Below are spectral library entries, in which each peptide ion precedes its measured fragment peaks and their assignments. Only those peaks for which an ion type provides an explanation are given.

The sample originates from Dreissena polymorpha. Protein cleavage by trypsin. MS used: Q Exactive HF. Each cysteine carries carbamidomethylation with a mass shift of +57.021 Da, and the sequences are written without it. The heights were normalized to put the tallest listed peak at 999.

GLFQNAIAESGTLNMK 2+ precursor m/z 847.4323
120.081|999 imm(F)
129.102|406 y1-H2O
130.086|63 y1-NH3
143.118|192 a2
147.112|228 y1
171.113|116 b2
185.128|46 int AI
186.088|64 int NA
197.128|62 int TL-H2O
215.139|345 int TL
243.109|67 int QN
276.135|456 int FQ
278.155|52 y2
299.171|52 int NAI
314.143|113 int QNA
318.181|50 b3
375.170|55 y3-NH3
392.197|309 y3
461.216|60 int FQNA
505.277|145 y4
543.256|168 b5-NH3
559.276|105 y11-NH3^2
614.297|135 b6-NH3
631.324|53 b6
663.347|126 y6
750.380|386 y7
861.413|59 y8-H2O
879.419|299 y8
933.445|115 y9-NH3
950.461|752 y9
1063.547|417 y10
1134.588|232 y11
1248.619|278 y12
Certainty: 0.99